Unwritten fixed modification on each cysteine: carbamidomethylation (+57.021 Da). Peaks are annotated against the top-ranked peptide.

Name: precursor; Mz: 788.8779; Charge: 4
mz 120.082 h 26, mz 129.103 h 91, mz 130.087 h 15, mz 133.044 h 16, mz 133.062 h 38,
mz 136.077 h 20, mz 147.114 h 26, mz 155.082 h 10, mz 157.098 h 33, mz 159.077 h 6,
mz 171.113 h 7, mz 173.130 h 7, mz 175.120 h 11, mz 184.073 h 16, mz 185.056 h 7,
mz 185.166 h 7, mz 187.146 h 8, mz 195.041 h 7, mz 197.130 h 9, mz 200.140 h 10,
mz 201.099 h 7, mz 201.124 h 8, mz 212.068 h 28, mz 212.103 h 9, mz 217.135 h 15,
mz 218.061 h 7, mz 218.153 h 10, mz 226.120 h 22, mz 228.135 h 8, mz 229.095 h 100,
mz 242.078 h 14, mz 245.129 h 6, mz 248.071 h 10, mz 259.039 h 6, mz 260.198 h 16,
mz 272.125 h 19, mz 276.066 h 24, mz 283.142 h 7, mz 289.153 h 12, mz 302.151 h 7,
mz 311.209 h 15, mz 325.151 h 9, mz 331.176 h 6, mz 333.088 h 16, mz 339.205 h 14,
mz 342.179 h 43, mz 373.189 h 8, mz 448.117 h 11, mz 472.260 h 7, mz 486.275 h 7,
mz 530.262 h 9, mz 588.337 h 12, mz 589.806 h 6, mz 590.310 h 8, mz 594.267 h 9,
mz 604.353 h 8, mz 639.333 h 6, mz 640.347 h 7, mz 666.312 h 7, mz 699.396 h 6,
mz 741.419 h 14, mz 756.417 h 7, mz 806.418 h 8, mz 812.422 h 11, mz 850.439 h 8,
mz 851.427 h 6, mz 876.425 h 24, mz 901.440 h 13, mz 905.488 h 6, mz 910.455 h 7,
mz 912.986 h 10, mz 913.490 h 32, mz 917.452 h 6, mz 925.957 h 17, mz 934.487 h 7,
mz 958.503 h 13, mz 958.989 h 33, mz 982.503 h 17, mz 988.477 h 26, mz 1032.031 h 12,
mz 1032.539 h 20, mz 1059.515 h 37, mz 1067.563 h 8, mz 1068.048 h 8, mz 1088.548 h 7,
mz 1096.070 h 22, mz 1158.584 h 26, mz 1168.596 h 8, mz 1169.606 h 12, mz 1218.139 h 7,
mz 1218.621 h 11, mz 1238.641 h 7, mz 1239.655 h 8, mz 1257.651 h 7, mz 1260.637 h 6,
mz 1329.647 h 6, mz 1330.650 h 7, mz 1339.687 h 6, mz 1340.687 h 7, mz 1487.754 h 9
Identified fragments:
147.11 → y1
260.20 → y2
604.35 → y5
741.42 → y6
901.44 → y7
988.48 → y8
1059.52 → y9
530.26 → y9 2+
1158.58 → y10
1257.65 → y11
876.43 → y15 2+
925.96 → y16 2+
982.50 → y17 2+
1032.03 → y18 2+
1067.56 → y19 2+
1096.07 → y20 2+
1169.61 → y21 2+
1218.14 → y22 2+
812.42 → y22 3+
850.44 → y24 3+
157.10 → b2
272.13 → b3
130.09 → y1-NH3
1239.66 → y11-H2O
917.45 → y16-NH3 2+
129.10 → a2
212.10 → internal GGP
228.14 → internal GAV
302.15 → internal GPF
333.09 → internal DCG
373.19 → internal PFGA
448.12 → internal DCGD
472.26 → internal PFGAV
120.08 → imm. F
133.04 → imm. C(cam)
1032.54 → y18 2+ isotope
Best candidate: GVDCGDGGPFGAVIVHNNEVVASCHNMVLK [very strong]
Mods: only the fixed ones; Chemical formula: C133H210N40O43S3; Theoretical neutral mass: 3151.4638 Da; Error: +5.9 ppm

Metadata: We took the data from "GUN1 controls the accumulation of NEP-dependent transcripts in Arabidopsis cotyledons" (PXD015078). Sample species: Arabidopsis thaliana. The sample: strain: Col-0; genotype: wild type; material: seedlings (cotyledons); treatment: lincomycin; time: 6 days after sowing; extract: soluble protein fraction. Proteolytic enzyme: trypsin. The mass spectrometer used for acquisition was Q Exactive.